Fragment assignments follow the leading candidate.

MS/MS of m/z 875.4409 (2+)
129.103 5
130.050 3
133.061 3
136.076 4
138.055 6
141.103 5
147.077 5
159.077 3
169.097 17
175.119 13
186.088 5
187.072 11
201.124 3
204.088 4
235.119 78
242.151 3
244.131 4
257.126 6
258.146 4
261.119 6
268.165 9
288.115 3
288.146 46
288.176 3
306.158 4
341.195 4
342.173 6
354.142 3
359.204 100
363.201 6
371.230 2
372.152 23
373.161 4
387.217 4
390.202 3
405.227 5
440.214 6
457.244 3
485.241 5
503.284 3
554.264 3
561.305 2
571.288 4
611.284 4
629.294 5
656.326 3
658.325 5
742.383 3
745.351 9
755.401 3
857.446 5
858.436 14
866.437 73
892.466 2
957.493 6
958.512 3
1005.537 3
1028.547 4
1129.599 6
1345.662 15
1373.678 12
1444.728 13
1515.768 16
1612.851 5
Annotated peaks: int PA-CO at 141.103 | int PA at 169.097 | y1 at 175.119 | int IS at 201.124 | b2 at 235.119 | int AVS at 258.146 | int PAV at 268.165 | b3-H2O at 288.146 | b3 at 306.158 | y3-H2O at 341.195 | y3-NH3 at 342.173 | y3 at 359.204 | int AVIS at 371.230 | b4-H2O at 387.217 | b4 at 405.227 | y5-NH3 at 554.264 | y5 at 571.288 | y6 at 658.325 | y7 at 745.351 | y8 at 858.436 | precursor-H2O²⁺ at 866.437 | b9 at 892.466 | y9 at 957.493 | b10 at 1005.537 | y10 at 1028.547 | y11 at 1129.599 | y13 at 1345.662 | b14-H2O at 1373.678 | y14 at 1444.728 | y15 at 1515.768
Potential peptides:
#1 HPAVSETAVISSPDPSR | near certain
Chemical formula: C74H120N22O27 | Precursor error: -1.2 ppm | Cleavages seen: 12 of 16 | Species: Mus musculus | Termini: one end was not made by the enzyme

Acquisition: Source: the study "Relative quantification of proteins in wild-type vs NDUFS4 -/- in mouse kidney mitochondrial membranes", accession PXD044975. This sample is of Mus musculus origin. Recorded for this sample: material: kidney mitochondrial membranes; genotype: wild type; health: healthy; time: age 4-5 weeks. Digestion of the proteins employed trypsin. These are HCD spectra acquired on Q Exactive HF.